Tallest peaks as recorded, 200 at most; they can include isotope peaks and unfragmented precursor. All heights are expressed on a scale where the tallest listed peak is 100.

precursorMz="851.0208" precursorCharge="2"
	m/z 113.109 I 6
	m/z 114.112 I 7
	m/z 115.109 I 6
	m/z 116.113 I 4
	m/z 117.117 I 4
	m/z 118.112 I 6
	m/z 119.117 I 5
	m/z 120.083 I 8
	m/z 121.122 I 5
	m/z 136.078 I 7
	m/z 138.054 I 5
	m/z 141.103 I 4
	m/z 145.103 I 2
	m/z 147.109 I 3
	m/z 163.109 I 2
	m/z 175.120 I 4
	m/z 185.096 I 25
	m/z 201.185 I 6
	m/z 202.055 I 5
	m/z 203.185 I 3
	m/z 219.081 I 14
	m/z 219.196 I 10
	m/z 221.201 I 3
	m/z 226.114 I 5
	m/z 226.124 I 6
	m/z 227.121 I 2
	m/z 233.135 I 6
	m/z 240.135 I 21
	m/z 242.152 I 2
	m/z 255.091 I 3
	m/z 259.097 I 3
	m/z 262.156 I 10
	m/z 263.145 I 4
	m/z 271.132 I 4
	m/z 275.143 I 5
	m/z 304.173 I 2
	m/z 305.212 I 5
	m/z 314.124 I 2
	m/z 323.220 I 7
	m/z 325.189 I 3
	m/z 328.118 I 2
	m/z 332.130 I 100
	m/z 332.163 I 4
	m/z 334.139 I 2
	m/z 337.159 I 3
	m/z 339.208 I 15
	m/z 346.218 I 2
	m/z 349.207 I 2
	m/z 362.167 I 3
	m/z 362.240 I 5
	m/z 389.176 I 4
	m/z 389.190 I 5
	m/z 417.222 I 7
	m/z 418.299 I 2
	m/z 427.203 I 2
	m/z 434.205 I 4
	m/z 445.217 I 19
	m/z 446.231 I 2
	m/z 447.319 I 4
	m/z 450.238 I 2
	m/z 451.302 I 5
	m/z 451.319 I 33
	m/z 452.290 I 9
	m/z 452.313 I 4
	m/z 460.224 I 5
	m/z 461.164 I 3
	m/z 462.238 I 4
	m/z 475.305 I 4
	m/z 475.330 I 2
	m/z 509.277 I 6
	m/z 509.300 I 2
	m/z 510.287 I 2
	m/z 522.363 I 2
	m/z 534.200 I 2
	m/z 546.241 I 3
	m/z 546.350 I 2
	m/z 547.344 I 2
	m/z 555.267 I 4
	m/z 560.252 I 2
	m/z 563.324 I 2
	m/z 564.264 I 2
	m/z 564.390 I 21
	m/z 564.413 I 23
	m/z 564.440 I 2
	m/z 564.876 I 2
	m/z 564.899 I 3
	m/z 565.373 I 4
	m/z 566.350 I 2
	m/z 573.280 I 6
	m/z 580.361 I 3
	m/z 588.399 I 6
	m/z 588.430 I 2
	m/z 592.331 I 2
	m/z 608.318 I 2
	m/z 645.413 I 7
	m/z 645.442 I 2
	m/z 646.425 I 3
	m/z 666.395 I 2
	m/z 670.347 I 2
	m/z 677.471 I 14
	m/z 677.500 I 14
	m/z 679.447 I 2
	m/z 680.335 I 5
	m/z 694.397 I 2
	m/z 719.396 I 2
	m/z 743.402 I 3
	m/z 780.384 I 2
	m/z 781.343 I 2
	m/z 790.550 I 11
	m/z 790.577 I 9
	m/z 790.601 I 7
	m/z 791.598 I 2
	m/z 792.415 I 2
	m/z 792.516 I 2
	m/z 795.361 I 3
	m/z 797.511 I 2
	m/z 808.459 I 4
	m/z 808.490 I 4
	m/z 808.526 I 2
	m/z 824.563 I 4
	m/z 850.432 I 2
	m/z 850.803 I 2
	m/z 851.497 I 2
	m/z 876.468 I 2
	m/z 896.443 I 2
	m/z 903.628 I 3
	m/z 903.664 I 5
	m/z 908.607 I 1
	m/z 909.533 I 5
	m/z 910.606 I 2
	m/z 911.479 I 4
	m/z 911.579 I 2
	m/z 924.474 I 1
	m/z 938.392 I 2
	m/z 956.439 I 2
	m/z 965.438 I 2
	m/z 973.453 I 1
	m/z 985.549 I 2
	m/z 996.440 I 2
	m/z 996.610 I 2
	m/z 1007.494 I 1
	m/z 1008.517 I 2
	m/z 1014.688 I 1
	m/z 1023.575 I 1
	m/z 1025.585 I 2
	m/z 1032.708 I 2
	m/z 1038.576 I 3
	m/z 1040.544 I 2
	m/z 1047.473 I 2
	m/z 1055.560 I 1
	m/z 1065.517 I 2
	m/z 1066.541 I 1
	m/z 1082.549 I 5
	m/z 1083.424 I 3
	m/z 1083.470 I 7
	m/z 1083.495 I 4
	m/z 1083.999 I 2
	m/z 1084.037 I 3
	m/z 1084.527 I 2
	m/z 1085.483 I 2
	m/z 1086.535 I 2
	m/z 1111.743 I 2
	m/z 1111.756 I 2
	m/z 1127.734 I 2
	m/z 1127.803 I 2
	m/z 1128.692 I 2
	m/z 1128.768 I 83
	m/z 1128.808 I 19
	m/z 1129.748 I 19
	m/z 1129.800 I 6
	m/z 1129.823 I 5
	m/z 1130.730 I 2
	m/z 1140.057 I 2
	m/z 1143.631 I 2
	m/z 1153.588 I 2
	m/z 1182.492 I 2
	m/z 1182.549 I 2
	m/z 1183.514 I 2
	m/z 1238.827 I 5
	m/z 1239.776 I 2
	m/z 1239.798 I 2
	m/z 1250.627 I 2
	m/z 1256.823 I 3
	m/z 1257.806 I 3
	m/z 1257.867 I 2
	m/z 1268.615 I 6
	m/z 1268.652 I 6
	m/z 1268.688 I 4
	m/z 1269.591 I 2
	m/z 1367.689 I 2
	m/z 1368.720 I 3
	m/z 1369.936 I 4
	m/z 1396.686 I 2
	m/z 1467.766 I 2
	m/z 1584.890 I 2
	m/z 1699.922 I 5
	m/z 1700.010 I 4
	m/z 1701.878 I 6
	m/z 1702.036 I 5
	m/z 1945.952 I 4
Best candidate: [Acetyl]-AAM[Oxidation]LQPQIILLK[iTRAQ8plex]
How sure: 0.99
Alternatives: nothing close
Molecular formula: C71[13C]7H137N18[15N]O20S
Intensity explained: 42%
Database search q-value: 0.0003
Protein match: T-complex protein 1 subunit eta (Ahy_B07g088363, A0A444YEC9)
Position in protein: 2-13
Species: Arachis hypogaea
Measured neutral mass: 1700.027 Da
Residues whose order the peaks leave open: A1-A2, P6-Q7
Assignments:
b3+ 332.130
y7+ 1128.768
y1+ 451.319
b2+ 185.096
y2+ 564.413
b4+ 445.217
int(LQP) 339.208
y3+ 677.500
int(PQII) 452.290
y4+ 790.577
a4+ 417.222
tag reporter 114.112
tag reporter 115.109
b5-CH4SO+ 509.277
tag reporter 118.112
tag reporter 113.109
b5+ 573.280
y5+ 903.664
int(M[Oxidation]LQ) 389.190
int(AM[Oxidation]LQ) 460.224
tag reporter 119.117
tag reporter 121.122
tag reporter 117.117
int(PQIIL) 565.373
y9+ 1369.936
tag reporter 116.113
b5-H2O+ 555.267
b8+ 911.479
y8+ 1256.823
y7++ 564.899
y8-NH3+ 1239.798
b7-H2O+ 780.384
b4-H2O+ 427.203
b3-H2O+ 314.124
y7-NH3+ 1111.756
y6-NH3+ 1014.688

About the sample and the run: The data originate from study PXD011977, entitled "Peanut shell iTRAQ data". Material from Arachis hypogaea was analysed. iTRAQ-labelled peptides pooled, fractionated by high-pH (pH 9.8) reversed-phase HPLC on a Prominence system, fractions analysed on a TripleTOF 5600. Recorded for this sample: run type: fraction series; material: shell; extract: high-pH reversed-phase peptide fraction; itraq channels: mixed treatment conditions. Cleavage enzyme: trypsin. MS used: TripleTOF 5600.